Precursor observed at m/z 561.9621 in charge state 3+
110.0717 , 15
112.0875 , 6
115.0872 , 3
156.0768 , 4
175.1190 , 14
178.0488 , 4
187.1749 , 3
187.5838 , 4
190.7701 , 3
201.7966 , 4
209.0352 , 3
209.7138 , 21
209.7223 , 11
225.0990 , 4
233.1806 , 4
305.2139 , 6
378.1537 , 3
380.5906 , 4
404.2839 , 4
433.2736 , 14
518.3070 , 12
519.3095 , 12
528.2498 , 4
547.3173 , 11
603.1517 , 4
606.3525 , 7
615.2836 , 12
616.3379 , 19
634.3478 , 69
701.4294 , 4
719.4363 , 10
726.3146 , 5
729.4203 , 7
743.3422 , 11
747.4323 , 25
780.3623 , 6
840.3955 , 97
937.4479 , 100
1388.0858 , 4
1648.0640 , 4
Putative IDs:
  [TMTpro]-QGGSLPPQSHSER: confident, 99%
Error: -1.0 ppm
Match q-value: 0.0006
Species: Python bivittatus
Measured neutral mass: 1682.864 Da
Peak identities:
| m/z | ion |
|---|---|
| 937.45 | y8 |
| 840.40 | y7 |
| 634.35 | b4 |
| 747.43 | b5 |
| 616.34 | b4-H2O |
| 110.07 | immonium H |
| 175.12 | y1 |
| 433.27 | b1 |
| 615.28 | y5 |
| 743.34 | y6 |
| 547.32 | b3 |
| 719.44 | a5 |
| 606.35 | a4 |
| 729.42 | b5-H2O |
| 112.09 | immonium R-NH3 |
| 305.21 | whole tag |
| 726.31 | y6-NH3 |
| 528.25 | y4 |
| 225.10 | internal SH |

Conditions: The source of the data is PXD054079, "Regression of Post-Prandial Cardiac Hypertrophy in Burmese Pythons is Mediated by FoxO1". Sample source (organism): Python bivittatus. The protein sample was treated with trypsin for digestion. Acquired on Q Exactive HF-X. Multiply charged fragments may be listed at their singly charged m/z, since the data were charge-deconvoluted.